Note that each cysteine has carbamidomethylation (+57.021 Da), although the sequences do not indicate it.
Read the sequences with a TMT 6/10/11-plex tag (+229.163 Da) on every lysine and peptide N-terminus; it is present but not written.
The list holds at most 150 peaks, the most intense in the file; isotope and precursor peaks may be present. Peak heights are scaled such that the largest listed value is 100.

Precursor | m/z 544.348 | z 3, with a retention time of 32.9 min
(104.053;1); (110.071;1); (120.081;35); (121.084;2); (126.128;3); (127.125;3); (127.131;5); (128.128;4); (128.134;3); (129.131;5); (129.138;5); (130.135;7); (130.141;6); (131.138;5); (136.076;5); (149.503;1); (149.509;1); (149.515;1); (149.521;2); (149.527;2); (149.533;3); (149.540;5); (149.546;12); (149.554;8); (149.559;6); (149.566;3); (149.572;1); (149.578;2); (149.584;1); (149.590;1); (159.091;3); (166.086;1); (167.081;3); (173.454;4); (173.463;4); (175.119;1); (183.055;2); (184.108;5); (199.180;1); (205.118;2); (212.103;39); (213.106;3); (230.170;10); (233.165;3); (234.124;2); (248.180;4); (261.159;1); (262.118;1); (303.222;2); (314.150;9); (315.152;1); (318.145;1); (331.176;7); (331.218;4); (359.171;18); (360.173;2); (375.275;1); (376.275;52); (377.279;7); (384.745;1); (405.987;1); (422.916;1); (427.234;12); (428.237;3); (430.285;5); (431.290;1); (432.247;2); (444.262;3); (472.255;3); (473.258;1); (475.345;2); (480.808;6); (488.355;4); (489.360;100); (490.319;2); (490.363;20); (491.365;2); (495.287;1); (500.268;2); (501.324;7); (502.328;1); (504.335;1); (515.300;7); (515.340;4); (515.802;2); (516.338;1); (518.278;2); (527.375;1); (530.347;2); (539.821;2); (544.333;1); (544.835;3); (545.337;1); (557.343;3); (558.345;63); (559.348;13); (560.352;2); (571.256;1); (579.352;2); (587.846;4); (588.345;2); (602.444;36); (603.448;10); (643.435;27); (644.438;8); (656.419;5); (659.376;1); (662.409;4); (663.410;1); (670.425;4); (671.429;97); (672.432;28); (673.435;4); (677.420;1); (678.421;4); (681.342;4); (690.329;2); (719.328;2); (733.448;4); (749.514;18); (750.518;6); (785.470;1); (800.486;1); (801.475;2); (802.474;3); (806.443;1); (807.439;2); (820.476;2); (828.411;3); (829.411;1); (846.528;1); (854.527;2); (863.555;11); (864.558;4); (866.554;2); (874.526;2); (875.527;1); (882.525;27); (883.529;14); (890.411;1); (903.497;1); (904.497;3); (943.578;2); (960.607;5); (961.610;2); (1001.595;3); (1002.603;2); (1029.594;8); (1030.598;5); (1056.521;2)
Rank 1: TVAGIPNFILK
Confidence in the match: firm
Not ruled out: n/a
Taxon: Homo sapiens
Order taken from the database: none
Peak assignments:
376.275 → y1 +K
489.360 → y2 +L
602.444 → y3 +I
749.514 → y4 +F
863.555 → y5 +N
960.607 → y6 +P
480.808 → y6 2+
331.218 → b1 +T
430.285 → b2 +V
501.324 → b3 +A
558.345 → b4 +G
671.429 → b5 +I
882.525 → b7 +PN
1029.594 → b8 +F
846.528 → y5-NH3
943.578 → y6-NH3
557.343 → y8-NH3 2+
303.222 → a1
530.347 → a4
643.435 → a5
854.527 → a7
1001.595 → a8
184.108 → internal-PN-CO
212.103 → internal-PN
233.165 → internal-FI-CO
234.124 → internal-NF-CO
261.159 → internal-FI
262.118 → internal-NF
359.171 → internal-PNF
472.255 → internal-IPNF
120.081 → imm F
230.170 → tag ion
126.128 → reporter
127.125 → reporter
127.131 → reporter
128.128 → reporter
128.134 → reporter
129.131 → reporter
129.138 → reporter
130.135 → reporter
130.141 → reporter
131.138 → reporter
121.084 → imm F M+1
213.106 → internal-PN M+1
360.173 → internal-PNF M+1
377.279 → y1 M+1
431.290 → b2 M+1
473.258 → internal-IPNF M+1
490.363 → y2 M+1
491.365 → y2 M+2
502.328 → b3 M+1
559.348 → b4 M+1
560.352 → b4 M+2
603.448 → y3 M+1
644.438 → a5 M+1
672.432 → b5 M+1
673.435 → b5 M+2
750.518 → y4 M+1
864.558 → y5 M+1
883.529 → b7 M+1
961.610 → y6 M+1
1002.603 → a8 M+1
1030.598 → b8 M+1

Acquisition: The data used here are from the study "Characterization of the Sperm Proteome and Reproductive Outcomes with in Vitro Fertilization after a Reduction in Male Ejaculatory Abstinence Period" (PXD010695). Species sampled: Homo sapiens. Sample conditions: material: sperm from semen; clinical group: normal. Enzyme used for proteolysis: trypsin. Recorded with HCD fragmentation (instrument: Orbitrap Fusion).